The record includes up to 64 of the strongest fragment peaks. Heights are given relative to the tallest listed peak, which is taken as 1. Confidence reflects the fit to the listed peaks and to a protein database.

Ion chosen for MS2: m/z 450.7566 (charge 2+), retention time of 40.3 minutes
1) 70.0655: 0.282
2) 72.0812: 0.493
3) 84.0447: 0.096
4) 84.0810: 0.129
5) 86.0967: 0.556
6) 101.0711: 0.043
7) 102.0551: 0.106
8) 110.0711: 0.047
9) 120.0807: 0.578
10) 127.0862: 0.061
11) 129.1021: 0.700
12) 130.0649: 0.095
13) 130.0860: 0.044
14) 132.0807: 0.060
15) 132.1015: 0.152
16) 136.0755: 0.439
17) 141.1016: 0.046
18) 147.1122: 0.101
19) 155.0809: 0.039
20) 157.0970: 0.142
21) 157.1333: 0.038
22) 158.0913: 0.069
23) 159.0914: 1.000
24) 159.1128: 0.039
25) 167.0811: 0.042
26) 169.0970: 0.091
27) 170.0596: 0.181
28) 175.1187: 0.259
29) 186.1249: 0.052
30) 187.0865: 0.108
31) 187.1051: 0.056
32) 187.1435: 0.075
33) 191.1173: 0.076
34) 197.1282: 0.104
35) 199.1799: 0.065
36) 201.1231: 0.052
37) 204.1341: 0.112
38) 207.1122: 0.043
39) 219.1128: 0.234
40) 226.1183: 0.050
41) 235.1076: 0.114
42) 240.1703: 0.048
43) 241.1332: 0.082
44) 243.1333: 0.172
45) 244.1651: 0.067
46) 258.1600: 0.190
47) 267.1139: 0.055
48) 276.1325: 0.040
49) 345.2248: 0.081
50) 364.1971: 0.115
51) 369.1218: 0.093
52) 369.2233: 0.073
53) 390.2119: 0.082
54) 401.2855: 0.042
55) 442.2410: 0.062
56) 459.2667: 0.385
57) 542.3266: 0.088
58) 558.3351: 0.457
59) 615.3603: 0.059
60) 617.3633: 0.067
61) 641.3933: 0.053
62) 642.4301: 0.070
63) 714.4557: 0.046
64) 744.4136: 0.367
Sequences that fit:
* GVWVNGLR	near certain
Modified residues: none; Chemical formula: C41H65N13O10; Calculated mass: 899.4977 Da; Intensity explained: 48%; Bonds covered: 5 of 7; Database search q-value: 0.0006; Source protein: IgGFc-binding protein (FCGBP, Q9Y6R7); Position in protein: 5310-5317; Neutral mass: 899.499 Da; Residues whose order the peaks leave open: G1-V2, G6-L7
Fragment assignments:
72.0812 → immonium V
86.0967 → immonium L/I
129.1021 → a2
157.0970 → b2
158.0913 → y1-NH3
159.0914 → immonium W
175.1187 → y1
345.2248 → y3
364.1971 → y6-NH3++
442.2410 → b4
459.2667 → y4
558.3351 → y5
744.4136 → y6

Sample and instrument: In terms of species, the sample is from Homo sapiens. Sample details: material: saliva. Digestion was done with trypsin. Instrument: Q Exactive, HCD.